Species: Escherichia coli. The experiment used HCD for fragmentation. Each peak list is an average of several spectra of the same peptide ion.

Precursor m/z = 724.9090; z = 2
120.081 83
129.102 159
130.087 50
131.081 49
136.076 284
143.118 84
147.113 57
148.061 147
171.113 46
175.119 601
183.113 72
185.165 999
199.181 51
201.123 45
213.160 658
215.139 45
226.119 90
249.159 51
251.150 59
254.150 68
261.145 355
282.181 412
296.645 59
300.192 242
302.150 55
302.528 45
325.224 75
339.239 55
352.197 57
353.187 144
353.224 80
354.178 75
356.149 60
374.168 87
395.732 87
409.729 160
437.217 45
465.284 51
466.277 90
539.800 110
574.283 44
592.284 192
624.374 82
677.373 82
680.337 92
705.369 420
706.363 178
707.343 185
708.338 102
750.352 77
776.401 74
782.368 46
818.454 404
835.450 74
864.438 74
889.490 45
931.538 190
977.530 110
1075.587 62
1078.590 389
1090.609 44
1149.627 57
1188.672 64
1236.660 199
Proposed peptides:
1. VLSAPQQTHLILE (confidence 0.99)
Mods: none
Formula: C65H109N17O20
Monoisotopic mass: 1447.8035 Da
Source protein: PTS system fructose-like EIIB component 3 (frwD, P32676)
Position in protein: 101-113
Taxon: Escherichia coli
Order not shown by the fragments: V1-L2, P5-T8, H9-L10
Peak annotations: y1 (148.061), LS-H2O internal (183.113), a2 (185.165), LS internal (201.123), b2 (213.160), PQ internal (226.119), HL internal (251.150), y2 (261.145), b3-H2O (282.181), b3 (300.192), THL internal (352.197), PQQ internal (354.178), THLI internal (465.284), y9(2+) (539.800), PQQTH internal (592.284), y5 (624.374), PQQTHL internal (705.369), PQQTHL internal+i (706.363), b10 (1075.587), y9 (1078.590), y10 (1149.627), b11 (1188.672), y11 (1236.660)